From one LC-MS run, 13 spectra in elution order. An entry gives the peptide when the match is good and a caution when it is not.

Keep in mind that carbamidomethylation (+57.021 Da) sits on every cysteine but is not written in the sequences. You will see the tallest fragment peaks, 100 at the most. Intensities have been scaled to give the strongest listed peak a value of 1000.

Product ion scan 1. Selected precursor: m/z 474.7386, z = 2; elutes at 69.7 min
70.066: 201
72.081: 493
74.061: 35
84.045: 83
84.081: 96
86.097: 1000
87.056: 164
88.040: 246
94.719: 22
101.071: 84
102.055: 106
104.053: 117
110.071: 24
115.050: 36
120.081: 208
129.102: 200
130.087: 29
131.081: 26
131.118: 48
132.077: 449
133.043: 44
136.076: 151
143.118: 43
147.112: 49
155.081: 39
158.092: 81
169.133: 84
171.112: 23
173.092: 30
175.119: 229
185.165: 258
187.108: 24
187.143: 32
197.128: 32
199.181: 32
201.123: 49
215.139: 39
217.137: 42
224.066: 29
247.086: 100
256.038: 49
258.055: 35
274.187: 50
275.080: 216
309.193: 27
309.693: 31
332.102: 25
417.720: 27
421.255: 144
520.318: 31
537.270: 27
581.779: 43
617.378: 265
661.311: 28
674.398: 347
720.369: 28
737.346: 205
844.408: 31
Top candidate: NCGPVFVR (confident)
Bond coverage: 7 of 7
Labelled peaks: 72.081 -> imm. V | 674.398 -> y6 | 617.378 -> y5 | 175.119 -> y1 | 275.080 -> b2 | 120.081 -> imm. F | 70.066 -> imm. P | 87.056 -> a1 | 421.255 -> y3 | 247.086 -> a2 | 158.092 -> y1-NH3 | 274.187 -> y2 | 133.043 -> imm. C(cam) | 258.055 -> b2-NH3 | 520.318 -> y4 | 417.720 -> y7++ | 309.193 -> y5++ | 332.102 -> b3

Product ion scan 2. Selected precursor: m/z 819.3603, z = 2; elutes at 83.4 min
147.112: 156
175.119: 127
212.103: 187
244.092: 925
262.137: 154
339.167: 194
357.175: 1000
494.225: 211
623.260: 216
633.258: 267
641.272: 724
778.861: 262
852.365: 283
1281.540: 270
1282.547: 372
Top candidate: QDLPNAM[+15.9949]SAAEMTDK (confident)
Bond coverage: 7 of 14
Labelled peaks: 357.175 -> b3 | 244.092 -> b2 | 641.272 -> y12++ | 1282.547 -> y12 isotope | 852.365 -> y8 | 1281.540 -> y12 | 623.260 -> y5 | 494.225 -> y4 | 339.167 -> b3-H2O | 212.103 -> int(PN) | 147.112 -> y1 | 262.137 -> y2

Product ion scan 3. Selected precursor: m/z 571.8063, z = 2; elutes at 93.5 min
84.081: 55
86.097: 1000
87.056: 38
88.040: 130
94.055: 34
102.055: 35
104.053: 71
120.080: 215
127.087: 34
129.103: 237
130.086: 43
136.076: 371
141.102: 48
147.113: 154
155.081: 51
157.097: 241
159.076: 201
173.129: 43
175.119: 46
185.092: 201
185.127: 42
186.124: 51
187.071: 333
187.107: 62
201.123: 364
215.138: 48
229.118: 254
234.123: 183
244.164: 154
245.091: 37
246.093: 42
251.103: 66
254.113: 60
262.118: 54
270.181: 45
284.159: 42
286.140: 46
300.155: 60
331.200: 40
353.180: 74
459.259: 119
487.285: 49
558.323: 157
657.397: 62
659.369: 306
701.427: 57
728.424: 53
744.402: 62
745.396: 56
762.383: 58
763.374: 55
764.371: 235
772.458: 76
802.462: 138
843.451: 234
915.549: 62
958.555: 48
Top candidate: DALDAVVAGSPK (confident)
Bond coverage: 9 of 11
Labelled peaks: 86.097 -> imm. L/I | 187.071 -> b2 | 129.103 -> y1-H2O | 843.451 -> y9 | 159.076 -> a2 | 558.323 -> y6 | 244.164 -> y2 | 147.113 -> y1 | 88.040 -> a1 | 459.259 -> y5 | 657.397 -> y7 | 300.155 -> b3 | 84.081 -> imm. K-NH3 | 728.424 -> y8 | 286.140 -> int(DAV) | 270.181 -> int(AVV) | 130.086 -> y1-NH3 | 331.200 -> y3

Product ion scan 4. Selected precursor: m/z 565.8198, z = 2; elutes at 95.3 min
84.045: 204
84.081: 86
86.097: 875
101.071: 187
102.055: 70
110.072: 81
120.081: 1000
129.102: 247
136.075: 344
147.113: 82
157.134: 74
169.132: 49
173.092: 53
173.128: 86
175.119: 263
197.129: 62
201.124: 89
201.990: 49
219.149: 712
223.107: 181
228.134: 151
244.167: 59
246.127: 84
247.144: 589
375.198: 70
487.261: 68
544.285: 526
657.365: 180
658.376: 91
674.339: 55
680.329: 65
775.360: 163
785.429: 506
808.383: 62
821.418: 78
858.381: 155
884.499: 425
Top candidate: FVVGAIGPTNR (confident)
Bond coverage: 6 of 10
Labelled peaks: 120.081 -> imm. F | 86.097 -> imm. L/I | 219.149 -> a2 | 247.144 -> b2 | 544.285 -> y5 | 785.429 -> y8 | 884.499 -> y9 | 175.119 -> y1 | 657.365 -> y6 | 228.134 -> int(VGA) | 487.261 -> y4

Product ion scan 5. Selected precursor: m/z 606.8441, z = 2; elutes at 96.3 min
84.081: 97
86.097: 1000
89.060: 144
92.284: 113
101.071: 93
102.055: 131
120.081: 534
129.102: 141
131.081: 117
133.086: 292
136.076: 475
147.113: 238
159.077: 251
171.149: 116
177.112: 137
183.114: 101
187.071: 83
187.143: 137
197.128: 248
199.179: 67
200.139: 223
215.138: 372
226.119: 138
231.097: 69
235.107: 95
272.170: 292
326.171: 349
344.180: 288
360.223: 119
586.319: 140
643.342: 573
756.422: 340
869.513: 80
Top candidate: LTEIIGPEVGGK (confident)
Bond coverage: 7 of 11
Labelled peaks: 86.097 -> imm. L/I | 643.342 -> y7 | 215.138 -> b2 | 326.171 -> b3-H2O | 756.422 -> y8 | 344.180 -> b3 | 197.128 -> b2-H2O | 147.113 -> y1 | 129.102 -> y1-H2O | 586.319 -> y6 | 187.143 -> a2 | 102.055 -> imm. E | 360.223 -> y4 | 84.081 -> imm. K-NH3 | 869.513 -> y9 | 231.097 -> int(TE)

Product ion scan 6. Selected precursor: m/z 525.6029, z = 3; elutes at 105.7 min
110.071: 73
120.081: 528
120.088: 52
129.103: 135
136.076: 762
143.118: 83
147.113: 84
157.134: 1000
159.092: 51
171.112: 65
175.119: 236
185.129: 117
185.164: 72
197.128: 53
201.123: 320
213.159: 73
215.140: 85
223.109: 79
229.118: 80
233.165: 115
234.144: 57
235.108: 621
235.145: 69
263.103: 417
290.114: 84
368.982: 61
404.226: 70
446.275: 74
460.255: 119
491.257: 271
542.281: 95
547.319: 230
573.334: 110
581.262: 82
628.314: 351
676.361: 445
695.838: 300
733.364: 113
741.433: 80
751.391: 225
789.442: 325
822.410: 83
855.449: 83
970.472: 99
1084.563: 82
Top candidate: AIGSYLDNLHSSAAR (confident)
Bond coverage: 8 of 14
Labelled peaks: 157.134 -> a2 | 136.076 -> imm. Y | 628.314 -> y6 | 201.123 -> int(LD-CO) | 695.838 -> y13++ | 491.257 -> y5 | 175.119 -> y1 | 185.129 -> b2 | 970.472 -> y9 | 542.281 -> y10++ | 855.449 -> y8 | 143.118 -> int(IG-CO) | 229.118 -> int(LD) | 110.071 -> imm. H | 404.226 -> y4 | 171.112 -> int(IG)

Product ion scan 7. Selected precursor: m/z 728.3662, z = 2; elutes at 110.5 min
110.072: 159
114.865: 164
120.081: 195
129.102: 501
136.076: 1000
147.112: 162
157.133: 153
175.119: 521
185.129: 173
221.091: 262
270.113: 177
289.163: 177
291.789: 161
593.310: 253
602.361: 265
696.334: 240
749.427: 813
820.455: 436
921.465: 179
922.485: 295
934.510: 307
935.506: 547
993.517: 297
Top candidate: YGETANAFTVINR (confident)
Bond coverage: 7 of 12
Labelled peaks: 136.076 -> imm. Y | 749.427 -> y6 | 175.119 -> y1 | 820.455 -> y7 | 934.510 -> y8 | 602.361 -> y5 | 221.091 -> b2 | 120.081 -> imm. F | 289.163 -> y2

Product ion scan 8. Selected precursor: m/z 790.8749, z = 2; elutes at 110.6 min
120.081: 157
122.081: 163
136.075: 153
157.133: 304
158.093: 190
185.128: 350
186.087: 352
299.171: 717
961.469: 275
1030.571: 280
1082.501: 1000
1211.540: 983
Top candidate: IANAESNFESELEK (fairly confident)
Bond coverage: 4 of 13
Labelled peaks: 1082.501 -> y9 | 1211.540 -> y10 | 299.171 -> b3 | 186.087 -> int(AN) | 185.128 -> b2 | 157.133 -> a2 | 158.093 -> int(AN-CO) | 120.081 -> imm. F

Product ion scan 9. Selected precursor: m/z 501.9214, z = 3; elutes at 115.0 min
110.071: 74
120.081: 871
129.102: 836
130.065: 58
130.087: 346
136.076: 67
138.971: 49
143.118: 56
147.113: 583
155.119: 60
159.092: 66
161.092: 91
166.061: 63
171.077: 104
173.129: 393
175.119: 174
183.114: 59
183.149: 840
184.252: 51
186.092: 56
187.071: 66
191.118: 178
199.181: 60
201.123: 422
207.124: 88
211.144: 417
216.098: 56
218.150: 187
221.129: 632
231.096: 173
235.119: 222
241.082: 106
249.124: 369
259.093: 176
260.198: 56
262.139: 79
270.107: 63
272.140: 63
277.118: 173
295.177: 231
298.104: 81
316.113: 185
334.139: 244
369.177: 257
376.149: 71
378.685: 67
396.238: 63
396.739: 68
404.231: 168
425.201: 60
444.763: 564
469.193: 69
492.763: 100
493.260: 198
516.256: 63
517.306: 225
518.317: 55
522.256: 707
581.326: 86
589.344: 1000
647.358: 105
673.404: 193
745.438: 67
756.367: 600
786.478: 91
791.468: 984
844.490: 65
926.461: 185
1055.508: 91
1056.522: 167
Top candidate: LSTFEGIPHPYDK (confident)
Bond coverage: 8 of 12
Labelled peaks: 120.081 -> imm. F | 129.102 -> y1-H2O | 522.256 -> y4 | 756.367 -> y6 | 147.113 -> y1 | 201.123 -> b2 | 173.129 -> a2 | 130.087 -> y1-NH3 | 334.139 -> int(FEG) | 926.461 -> y8 | 1055.508 -> y9 | 262.139 -> y2 | 110.071 -> imm. H | 376.149 -> int(PYD) | 136.076 -> imm. Y | 378.685 -> y6++ | 425.201 -> y3 | 183.114 -> b2-H2O

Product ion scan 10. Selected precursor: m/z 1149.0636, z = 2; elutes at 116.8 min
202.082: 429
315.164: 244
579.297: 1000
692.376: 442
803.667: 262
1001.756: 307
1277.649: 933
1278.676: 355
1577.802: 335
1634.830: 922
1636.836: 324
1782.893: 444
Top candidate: SNINSFGATQGGQITEITTTEK (fairly confident)
Bond coverage: 7 of 21
Labelled peaks: 579.297 -> y5 | 1277.649 -> y12 | 1634.830 -> y16 | 692.376 -> y6 | 202.082 -> b2 | 1577.802 -> y15 | 315.164 -> b3

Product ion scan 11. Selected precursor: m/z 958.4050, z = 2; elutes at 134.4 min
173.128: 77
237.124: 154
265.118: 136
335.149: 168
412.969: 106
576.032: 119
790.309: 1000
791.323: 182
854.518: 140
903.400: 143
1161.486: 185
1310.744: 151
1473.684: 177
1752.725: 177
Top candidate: TYEDFVEELPENDCR (fairly confident)
Bond coverage: 5 of 14
Labelled peaks: 790.309 -> y6 | 1161.486 -> y9 | 335.149 -> y2 | 237.124 -> a2 | 903.400 -> y7 | 265.118 -> b2

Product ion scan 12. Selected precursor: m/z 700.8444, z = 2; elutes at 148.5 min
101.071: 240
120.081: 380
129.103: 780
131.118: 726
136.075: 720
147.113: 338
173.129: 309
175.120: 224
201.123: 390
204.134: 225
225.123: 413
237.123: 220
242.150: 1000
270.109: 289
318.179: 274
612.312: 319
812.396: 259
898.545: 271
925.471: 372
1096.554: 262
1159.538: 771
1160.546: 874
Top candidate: IQSM[+15.9949]LAEFFNGK (confident)
Bond coverage: 7 of 11
Labelled peaks: 242.150 -> b2 | 1160.546 -> y10 isotope | 129.103 -> y1-H2O | 1159.538 -> y10 | 225.123 -> b2-NH3 | 120.081 -> imm. F | 925.471 -> y8 | 147.113 -> y1 | 612.312 -> y5 | 318.179 -> y3 | 812.396 -> y7 | 101.071 -> imm. Q | 204.134 -> y2

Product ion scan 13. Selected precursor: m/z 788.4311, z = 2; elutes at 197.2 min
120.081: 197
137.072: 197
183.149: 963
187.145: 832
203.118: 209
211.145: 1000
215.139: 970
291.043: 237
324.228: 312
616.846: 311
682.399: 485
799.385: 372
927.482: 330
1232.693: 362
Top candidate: TLEPILAM[+15.9949]FIQQR (tentative)
Labelled peaks: 215.139 -> b2 | 187.145 -> a2 | 1232.693 -> y10 | 324.228 -> int(PIL) | 616.846 -> y10++ | 120.081 -> imm. F

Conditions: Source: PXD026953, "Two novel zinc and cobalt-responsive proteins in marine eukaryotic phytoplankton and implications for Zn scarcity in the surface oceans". The study asks how marine diatoms respond at the proteome level to scarce zinc and cobalt, and identifies two Zn/Co responsive proteins (ZCRP-A and ZCRP-B). In this dataset, Thalassiosira pseudonana cultures grown with added zinc (no cobalt) or with a range of added cobalt (no zinc) were analysed by label-free global proteomics. Conditions of this sample: organism: Thalassiosira pseudonana; strain: CCMP1335; material: whole cells; treatment: zinc added (no cobalt); time: log phase; medium: EDTA-buffered trace metal seawater medium. The proteins had been digested by trypsin. Acquisition was done on Q Exactive.